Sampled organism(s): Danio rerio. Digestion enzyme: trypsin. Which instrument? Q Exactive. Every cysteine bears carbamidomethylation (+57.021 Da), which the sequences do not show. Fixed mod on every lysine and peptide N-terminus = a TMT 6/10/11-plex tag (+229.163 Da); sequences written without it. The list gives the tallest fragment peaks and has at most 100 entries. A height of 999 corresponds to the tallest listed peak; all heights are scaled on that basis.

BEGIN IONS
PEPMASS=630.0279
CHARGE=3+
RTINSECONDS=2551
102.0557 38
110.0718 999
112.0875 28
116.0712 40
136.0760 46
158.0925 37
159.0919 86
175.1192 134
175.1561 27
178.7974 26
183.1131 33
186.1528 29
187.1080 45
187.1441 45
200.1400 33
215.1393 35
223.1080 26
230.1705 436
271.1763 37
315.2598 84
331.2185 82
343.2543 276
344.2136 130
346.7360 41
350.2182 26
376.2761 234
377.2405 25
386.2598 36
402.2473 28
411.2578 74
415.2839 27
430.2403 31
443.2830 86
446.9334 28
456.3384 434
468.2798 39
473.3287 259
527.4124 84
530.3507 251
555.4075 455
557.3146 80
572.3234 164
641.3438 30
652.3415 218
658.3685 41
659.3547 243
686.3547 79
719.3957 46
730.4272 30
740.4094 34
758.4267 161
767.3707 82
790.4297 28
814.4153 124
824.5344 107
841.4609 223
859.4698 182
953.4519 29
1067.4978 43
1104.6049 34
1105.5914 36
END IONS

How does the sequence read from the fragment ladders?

Precursor at m/z 630.0279 and 3+, hence neutral mass 1887.062 Da.

Reading the y ions from the C-terminus, with water plus a proton (19.018) as the start:
y1 376.2761: +357.2583 = K(+229.16)
y2 473.3287: +97.0526 = P
y3 530.3507: +57.0220 = G
From the last y ion to the whole peptide (MH+): 1357.72 = residues left unassigned

b series read N-terminus first; origin at a proton (1.007):
b1 344.2136: +343.2063 = N with the terminal +229.16
b2 443.2830: +99.0694 = V
b3 572.3234: +129.0404 = E
b4 659.3547: +87.0313 = S
b5 758.4267: +99.0720 = V
b6 859.4698: +101.0431 = T

Joining the ladders at b 859.4698 and y 530.3507: 499.26 = residues left unassigned

That gives NVESVT<gap 499.26>GPK; these steps do not settle the rest.

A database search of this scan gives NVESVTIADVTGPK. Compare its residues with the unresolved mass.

Gap 499.26 -> IADVT (499.264)
Peptide mass: 1887.072 Da (calculated).

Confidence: 0.99
Assignments:
102.0557: immonium E
230.1705: intact tag
344.2136: b1
376.2761: y1
415.2839: a2
443.2830: b2
473.3287: y2
530.3507: y3
557.3146: y9-17^2
572.3234: b3
641.3438: b4-18
659.3547: b4
730.4272: a5
740.4094: b5-18
758.4267: b5
841.4609: b6-18
859.4698: b6
Probable co-eluting peptide: IIVHENWDSYNIR (3+, m/z 630.00): y1 175.1192, y3 402.2473, b2 456.3384, b3 555.4075, y5 652.3415, y6 767.3707, y7 953.4519, y8 1067.4978